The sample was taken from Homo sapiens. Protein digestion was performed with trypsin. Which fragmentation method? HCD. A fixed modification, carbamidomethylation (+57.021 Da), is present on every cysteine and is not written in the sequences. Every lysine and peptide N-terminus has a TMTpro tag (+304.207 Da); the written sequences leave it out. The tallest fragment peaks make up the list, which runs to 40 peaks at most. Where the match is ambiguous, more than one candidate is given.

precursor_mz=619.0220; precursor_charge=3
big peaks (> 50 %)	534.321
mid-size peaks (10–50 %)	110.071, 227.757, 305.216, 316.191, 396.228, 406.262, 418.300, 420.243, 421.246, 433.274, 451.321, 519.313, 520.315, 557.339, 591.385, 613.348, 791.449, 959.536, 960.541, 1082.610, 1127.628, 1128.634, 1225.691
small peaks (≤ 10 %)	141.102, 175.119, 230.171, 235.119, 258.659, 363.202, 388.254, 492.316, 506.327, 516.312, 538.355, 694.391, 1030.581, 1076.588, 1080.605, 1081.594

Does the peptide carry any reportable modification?
No modifications to list.

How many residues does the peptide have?
The peptide is 15 residues long.

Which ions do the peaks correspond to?
110.07 (H immonium), 175.12 (y(1)), 235.12 (int(PH)), 305.22 (intact tag), 363.20 (int(PPPA)), 396.23 (y(7)²⁺), 406.26 (b(1)), 506.33 (a(2)), 516.31 (b(2)-H2O), 534.32 (b(2)), 557.34 (y(5)), 613.35 (precursor-NH3³⁺), 694.39 (y(6)), 791.45 (y(7)), 959.54 (y(9)), 1030.58 (y(10)), 1127.63 (y(11))

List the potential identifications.
TQPPPAPAPHATLPR, 99%

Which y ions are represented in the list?
y1, y5, y6, y7, y9, y10 and y11.

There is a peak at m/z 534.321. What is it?
That's b(2) at m/z 534.321, in other words the first 2 residues (TQ), charge 1+.